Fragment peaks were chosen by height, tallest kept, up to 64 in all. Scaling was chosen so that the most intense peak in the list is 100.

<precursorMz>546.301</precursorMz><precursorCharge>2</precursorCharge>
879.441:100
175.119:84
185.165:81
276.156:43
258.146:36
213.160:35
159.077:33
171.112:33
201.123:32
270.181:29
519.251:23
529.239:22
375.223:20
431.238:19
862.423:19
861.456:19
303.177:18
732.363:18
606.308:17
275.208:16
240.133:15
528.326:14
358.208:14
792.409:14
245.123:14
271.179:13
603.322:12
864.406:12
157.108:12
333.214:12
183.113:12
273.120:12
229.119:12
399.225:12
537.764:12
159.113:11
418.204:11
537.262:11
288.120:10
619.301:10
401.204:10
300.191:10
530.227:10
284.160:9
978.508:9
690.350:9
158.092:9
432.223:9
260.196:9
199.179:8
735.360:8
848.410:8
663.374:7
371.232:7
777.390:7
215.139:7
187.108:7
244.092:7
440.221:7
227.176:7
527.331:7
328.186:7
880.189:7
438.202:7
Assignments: a2 = 185.165; b2 = 213.160; y2 = 275.208; b3 = 300.191; y8^2+ = 440.221; y5 = 606.308; y7 = 792.409; y8 = 879.441; y9 = 978.508
Top hit: IVSSVTDDKK
Confidence: 99%
Matched intensity: 25%
Cleavages seen: 5 of 9
Order taken from the database: S4-V5, T6-D8

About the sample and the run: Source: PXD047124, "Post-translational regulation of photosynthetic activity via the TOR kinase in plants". The origin of the sample is Nicotiana benthamiana. Agroinfiltrated leaves; biotin-labelled proteins enriched on streptavidin beads, or GFP-fusions immunoprecipitated with anti-GFP nanobody beads; on-bead or S-trap trypsin digestion; C18 nanoLC, Q Exactive Plus positive mode, top-10 DDA. Recorded for this sample: material: leaf; treatment: biotin labelling; time: 2 h; extract: streptavidin enrichment of biotinylated proteins. Protein cleavage by trypsin. Spectra were acquired by HCD fragmentation.